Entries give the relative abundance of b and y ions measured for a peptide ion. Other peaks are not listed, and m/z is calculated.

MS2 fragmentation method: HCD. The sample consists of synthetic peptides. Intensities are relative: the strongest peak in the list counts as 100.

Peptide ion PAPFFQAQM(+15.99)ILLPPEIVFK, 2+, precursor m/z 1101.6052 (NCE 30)
<pre>
picco 147.113: 4 (y1)
picco 169.097: 5 (b2)
picco 266.150: 2 (b3)
picco 294.181: 12 (y2)
picco 393.250: 7 (y3)
picco 413.218: 5 (b4)
picco 506.334: 6 (y4)
picco 560.287: 6 (b5)
picco 688.345: 7 (b6)
picco 732.429: 7 (y6)
picco 759.382: 5 (b7)
picco 829.482: 100 (y7)
picco 887.441: 4 (b8)
picco 942.566: 10 (y8)
picco 1017.560: 1 (y17^2)
picco 1034.476: 4 (b9)
picco 1055.650: 7 (y9)
picco 1147.560: 5 (b10)
picco 1168.734: 4 (y10)
picco 1260.645: 7 (b11)
picco 1315.769: 2 (y11)
picco 1373.729: 7 (b12)
picco 1443.828: 2 (y12)
picco 1514.865: 2 (y13)
</pre>

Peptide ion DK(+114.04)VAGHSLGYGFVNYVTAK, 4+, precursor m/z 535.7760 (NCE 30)
<pre>
picco 147.113: 23 (y1)
picco 218.150: 15 (y2)
picco 291.168: 3 (y5^2)
picco 319.198: 40 (y3)
picco 348.190: 7 (y6^2)
picco 358.172: 8 (b2)
picco 397.724: 3 (y7^2)
picco 418.266: 35 (y4)
picco 457.241: 8 (b3)
picco 490.251: 15 (b9^2)
picco 519.268: 3 (y14^3)
picco 528.278: 4 (b4)
picco 571.783: 15 (b10^2)
picco 581.329: 44 (y5)
picco 585.299: 13 (b5)
picco 600.294: 88 (b11^2)
picco 673.828: 42 (b12^2)
picco 695.372: 100 (y6)
picco 709.869: 5 (y13^2)
picco 723.362: 7 (b13^2)
picco 780.384: 6 (b14^2)
picco 794.441: 21 (y7)
picco 842.428: 7 (y16^2)
picco 922.474: 6 (b8)
picco 979.496: 8 (b9)
picco 1199.580: 19 (b11)
picco 1346.649: 3 (b12)
</pre>

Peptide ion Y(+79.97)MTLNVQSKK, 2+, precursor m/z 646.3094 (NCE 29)
<pre>
picco 147.113: 23 (y1)
picco 275.208: 12 (y2)
picco 352.208: 2 (y6^2)
picco 362.240: 40 (y3)
picco 375.077: 46 (b2)
picco 408.751: 4 (y7^2)
picco 459.274: 71 (y8^2)
picco 476.125: 63 (b3)
picco 490.298: 43 (y4)
picco 524.795: 34 (y9^2)
picco 589.209: 5 (b4)
picco 589.367: 40 (y5)
picco 703.252: 8 (b5)
picco 703.410: 100 (y6)
picco 802.320: 15 (b6)
picco 816.494: 61 (y7)
picco 917.541: 99 (y8)
picco 930.379: 4 (b7)
picco 1017.411: 1 (b8)
picco 1048.582: 4 (y9)
picco 1145.506: 2 (b9)
</pre>

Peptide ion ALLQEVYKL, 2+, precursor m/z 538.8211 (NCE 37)
<pre>
picco 132.102: 12 (y1)
picco 185.128: 100 (b2)
picco 260.197: 92 (y2)
picco 298.213: 11 (b3)
picco 390.219: 2 (y6^2)
picco 423.260: 52 (y3)
picco 426.271: 3 (b4)
picco 522.329: 20 (y4)
picco 555.314: 6 (b5)
picco 651.371: 29 (y5)
picco 779.430: 28 (y6)
picco 892.514: 34 (y7)
</pre>

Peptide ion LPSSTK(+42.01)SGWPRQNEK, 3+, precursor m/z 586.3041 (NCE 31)
<pre>
picco 147.113: 5 (y1)
picco 211.144: 7 (b2)
picco 386.209: 2 (y6^2)
picco 507.759: 2 (y8^2)
picco 551.275: 9 (y9^2)
picco 636.328: 13 (y10^2)
picco 686.852: 18 (y11^2)
picco 730.368: 41 (y12^2)
picco 771.411: 21 (y6)
picco 773.884: 100 (y13^2)
picco 822.410: 44 (y14^2)
picco 957.490: 2 (y7)
picco 1014.512: 7 (y8)
picco 1101.544: 11 (y9)
picco 1271.649: 2 (y10)
</pre>

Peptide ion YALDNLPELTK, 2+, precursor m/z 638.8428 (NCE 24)
<pre>
picco 147.113: 20 (y1)
picco 235.108: 96 (b2)
picco 248.160: 15 (y2)
picco 348.192: 24 (b3)
picco 361.245: 11 (y3)
picco 463.219: 15 (b4)
picco 465.251: 4 (y8^2)
picco 490.287: 4 (y4)
picco 521.793: 46 (y9^2)
picco 557.311: 4 (y10^2)
picco 577.262: 7 (b5)
picco 587.340: 100 (y5)
picco 690.346: 15 (b6)
picco 700.424: 26 (y6)
picco 814.467: 33 (y7)
picco 916.441: 4 (b8)
picco 929.494: 80 (y8)
picco 1029.525: 4 (b9)
picco 1042.578: 93 (y9)
picco 1113.615: 17 (y10)
picco 1130.573: 17 (b10)
</pre>

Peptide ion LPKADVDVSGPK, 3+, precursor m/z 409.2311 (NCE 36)
<pre>
picco 147.113: 16 (y1)
picco 211.144: 6 (b2)
picco 244.166: 60 (y2)
picco 263.155: 1 (b5^2)
picco 301.187: 58 (y3)
picco 339.239: 4 (b3)
picco 370.203: 9 (b7^2)
picco 388.219: 100 (y4)
picco 410.276: 3 (b4)
picco 487.287: 46 (y5)
picco 508.275: 17 (y10^2)
picco 525.303: 12 (b5)
picco 556.801: 5 (y11^2)
picco 602.314: 35 (y6)
picco 624.372: 1 (b6)
picco 701.383: 18 (y7)
picco 739.398: 10 (b7)
picco 816.410: 21 (y8)
picco 887.447: 70 (y9)
picco 1015.542: 13 (y10)
</pre>

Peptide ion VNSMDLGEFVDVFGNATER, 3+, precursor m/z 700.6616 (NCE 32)
<pre>
picco 175.119: 30 (y1)
picco 214.119: 22 (b2)
picco 301.151: 13 (b3)
picco 304.162: 6 (y2)
picco 405.209: 8 (y3)
picco 476.246: 9 (y4)
picco 547.218: 11 (b5)
picco 590.289: 20 (y5)
picco 647.311: 100 (y6)
picco 660.302: 14 (b6)
picco 717.324: 7 (b7)
picco 777.383: 23 (y14^2)
picco 794.379: 98 (y7)
picco 846.366: 26 (b8)
picco 893.448: 20 (y8)
picco 993.435: 18 (b9)
picco 1008.474: 48 (y9)
picco 1092.503: 8 (b10)
picco 1107.543: 11 (y10)
picco 1207.530: 18 (b11)
picco 1254.611: 8 (y11)
</pre>

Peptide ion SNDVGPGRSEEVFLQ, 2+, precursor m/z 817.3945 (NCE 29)
<pre>
picco 147.076: 100 (y1)
picco 202.082: 8 (b2)
picco 260.160: 62 (y2)
picco 317.109: 34 (b3)
picco 407.229: 12 (y3)
picco 416.178: 5 (b4)
picco 473.199: 3 (b5)
picco 564.749: 16 (b11^2)
picco 614.284: 19 (b12^2)
picco 687.818: 7 (b13^2)
picco 744.360: 5 (b14^2)
picco 783.374: 5 (b8)
picco 999.449: 5 (b10)
picco 1064.537: 2 (y9)
picco 1128.492: 25 (b11)
picco 1161.590: 10 (y10)
picco 1218.611: 24 (y11)
picco 1227.560: 44 (b12)
picco 1317.680: 2 (y12)
picco 1374.628: 48 (b13)
picco 1432.707: 2 (y13)
picco 1487.713: 26 (b14)
</pre>

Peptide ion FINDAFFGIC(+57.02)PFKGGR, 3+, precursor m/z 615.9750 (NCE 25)
<pre>
picco 261.160: 13 (b2)
picco 375.203: 2 (b3)
picco 411.208: 1 (y7^2)
picco 490.230: 2 (b4)
picco 496.261: 7 (y9^2)
picco 569.795: 13 (y10^2)
picco 643.329: 18 (y11^2)
picco 661.378: 4 (y6)
picco 678.848: 15 (y12^2)
picco 736.361: 17 (y13^2)
picco 793.383: 100 (y14^2)
picco 821.409: 5 (y7)
picco 849.925: 6 (y15^2)
picco 991.514: 4 (y9)
picco 1138.583: 3 (y10)
</pre>

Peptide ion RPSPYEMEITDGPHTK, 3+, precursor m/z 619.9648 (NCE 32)
<pre>
picco 147.113: 9 (y1)
picco 219.627: 1 (b4^2)
picco 248.160: 9 (y2)
picco 254.161: 13 (b2)
picco 270.150: 8 (y5^2)
picco 327.664: 1 (y6^2)
picco 341.193: 9 (b3)
picco 365.680: 7 (b6^2)
picco 378.188: 10 (y7^2)
picco 385.219: 5 (y3)
picco 431.200: 5 (b7^2)
picco 434.730: 6 (y8^2)
picco 438.246: 2 (b4)
picco 482.272: 10 (y4)
picco 495.721: 12 (b8^2)
picco 499.251: 2 (y9^2)
picco 539.294: 49 (y5)
picco 552.263: 1 (b9^2)
picco 564.771: 2 (y10^2)
picco 601.309: 29 (b5)
picco 602.787: 5 (b10^2)
picco 654.321: 33 (y6)
picco 730.352: 100 (b6)
picco 755.368: 82 (y7)
picco 759.351: 1 (y13^2)
picco 805.867: 2 (b14^2)
picco 856.391: 1 (b15^2)
picco 861.392: 38 (b7)
picco 868.452: 36 (y8)
picco 990.435: 69 (b8)
picco 997.495: 17 (y9)
picco 1103.519: 7 (b9)
picco 1128.535: 6 (y10)
picco 1319.594: 1 (b11)
picco 1376.615: 1 (b12)
</pre>

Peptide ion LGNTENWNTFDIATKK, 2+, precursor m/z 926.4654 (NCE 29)
<pre>
picco 147.113: 18 (y1)
picco 171.113: 9 (b2)
picco 275.208: 26 (y2)
picco 285.156: 26 (b3)
picco 376.255: 46 (y3)
picco 386.203: 20 (b4)
picco 447.293: 67 (y4)
picco 515.246: 16 (b5)
picco 560.377: 48 (y5)
picco 629.289: 14 (b6)
picco 669.346: 11 (y11^2)
picco 675.404: 31 (y6)
picco 733.867: 9 (y12^2)
picco 784.391: 21 (y13^2)
picco 815.368: 11 (b7)
picco 822.472: 32 (y7)
picco 841.413: 22 (y14^2)
picco 853.413: 5 (b15^2)
picco 869.923: 22 (y15^2)
picco 923.520: 44 (y8)
picco 929.411: 4 (b8)
picco 1037.563: 100 (y9)
picco 1223.642: 77 (y10)
picco 1292.554: 14 (b11)
picco 1337.685: 85 (y11)
picco 1466.727: 27 (y12)
picco 1476.675: 4 (b13)
picco 1567.775: 10 (y13)
</pre>

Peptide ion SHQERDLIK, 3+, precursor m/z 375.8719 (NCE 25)
<pre>
picco 147.113: 47 (y1)
picco 187.144: 2 (y3^2)
picco 225.098: 56 (b2)
picco 260.197: 5 (y2)
picco 319.654: 2 (b5^2)
picco 322.708: 5 (y5^2)
picco 353.157: 5 (b3)
picco 373.281: 8 (y3)
picco 377.167: 91 (b6^2)
picco 387.229: 9 (y6^2)
picco 433.709: 100 (b7^2)
picco 451.259: 66 (y7^2)
picco 482.199: 2 (b4)
picco 488.308: 3 (y4)
picco 490.251: 25 (b8^2)
picco 519.788: 23 (y8^2)
picco 753.327: 11 (b6)
picco 866.411: 34 (b7)
</pre>